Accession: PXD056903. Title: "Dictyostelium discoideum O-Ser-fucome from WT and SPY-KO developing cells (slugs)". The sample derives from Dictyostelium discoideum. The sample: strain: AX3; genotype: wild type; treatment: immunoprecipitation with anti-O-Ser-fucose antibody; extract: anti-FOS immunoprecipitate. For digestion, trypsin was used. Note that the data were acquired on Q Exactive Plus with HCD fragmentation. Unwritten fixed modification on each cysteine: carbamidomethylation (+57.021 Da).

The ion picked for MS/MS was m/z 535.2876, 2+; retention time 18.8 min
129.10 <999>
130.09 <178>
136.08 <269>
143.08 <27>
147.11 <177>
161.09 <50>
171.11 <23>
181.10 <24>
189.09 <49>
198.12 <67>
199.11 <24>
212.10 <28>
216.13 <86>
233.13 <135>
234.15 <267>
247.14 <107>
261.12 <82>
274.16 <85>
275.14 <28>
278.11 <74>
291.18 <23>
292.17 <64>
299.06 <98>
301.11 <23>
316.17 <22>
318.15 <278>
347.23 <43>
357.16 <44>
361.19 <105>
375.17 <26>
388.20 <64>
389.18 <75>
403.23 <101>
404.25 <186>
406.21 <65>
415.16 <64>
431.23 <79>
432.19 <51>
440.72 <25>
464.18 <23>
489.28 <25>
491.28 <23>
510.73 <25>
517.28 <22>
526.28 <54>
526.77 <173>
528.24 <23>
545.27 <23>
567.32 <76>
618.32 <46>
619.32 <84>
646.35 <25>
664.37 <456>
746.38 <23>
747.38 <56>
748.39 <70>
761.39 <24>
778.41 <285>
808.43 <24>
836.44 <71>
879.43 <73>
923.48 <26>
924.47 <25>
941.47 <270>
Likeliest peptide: KYNPYGLSK - confident
Precursor mass error: +0.2 ppm; Intensity explained: 77%; Bonds covered: 8 of 8; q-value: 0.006; Protein: Nuclear pore complex protein DDB_G0274915 (DDB_G0274915, Q555D2)
Fragment assignments: 129.10 y1-H2O, 130.09 y1-NH3, 136.08 imm Y, 147.11 y1, 171.11 internal GL, 212.10 internal NP, 216.13 y2-H2O, 233.13 internal PY-CO, 234.15 y2, 261.12 internal PY, 274.16 b2-H2O, 275.14 b2-NH3, 278.11 internal YN, 292.17 b2, 318.15 internal PYG, 347.23 y3, 375.17 internal YNP, 388.20 b3-H2O, 389.18 b3-NH3, 404.25 y4, 406.21 b3, 431.23 internal PYGL, 432.19 internal NPYG, 526.28 precursor-H2O(2+), 526.77 precursor-NH3(2+), 567.32 y5, 646.35 y6-H2O, 664.37 y6, 761.39 y7-NH3, 778.41 y7, 836.44 b7, 941.47 y8